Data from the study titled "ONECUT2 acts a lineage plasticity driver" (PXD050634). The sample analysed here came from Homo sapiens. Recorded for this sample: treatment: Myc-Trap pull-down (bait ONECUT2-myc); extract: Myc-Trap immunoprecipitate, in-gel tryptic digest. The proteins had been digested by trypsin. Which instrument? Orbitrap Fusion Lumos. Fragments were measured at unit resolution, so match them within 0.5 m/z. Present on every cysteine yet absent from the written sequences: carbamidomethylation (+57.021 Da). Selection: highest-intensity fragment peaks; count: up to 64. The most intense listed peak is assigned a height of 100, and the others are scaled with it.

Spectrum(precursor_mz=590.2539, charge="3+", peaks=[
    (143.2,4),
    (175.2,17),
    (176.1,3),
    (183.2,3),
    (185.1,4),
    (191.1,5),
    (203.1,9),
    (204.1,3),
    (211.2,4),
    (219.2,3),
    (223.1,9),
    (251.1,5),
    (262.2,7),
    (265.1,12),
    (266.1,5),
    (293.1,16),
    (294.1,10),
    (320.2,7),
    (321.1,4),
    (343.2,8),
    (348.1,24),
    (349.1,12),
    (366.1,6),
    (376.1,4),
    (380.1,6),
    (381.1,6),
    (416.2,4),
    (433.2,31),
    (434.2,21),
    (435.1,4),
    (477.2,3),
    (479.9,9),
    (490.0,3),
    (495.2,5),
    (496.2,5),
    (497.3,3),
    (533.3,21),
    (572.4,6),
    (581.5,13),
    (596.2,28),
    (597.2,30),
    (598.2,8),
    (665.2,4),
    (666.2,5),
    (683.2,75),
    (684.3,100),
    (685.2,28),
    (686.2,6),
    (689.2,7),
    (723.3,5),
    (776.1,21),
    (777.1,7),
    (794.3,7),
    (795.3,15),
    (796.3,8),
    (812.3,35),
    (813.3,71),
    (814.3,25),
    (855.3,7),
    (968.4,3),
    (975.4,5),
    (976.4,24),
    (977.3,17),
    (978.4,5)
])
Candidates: no reliable match
Neutral mass: 1767.740 Da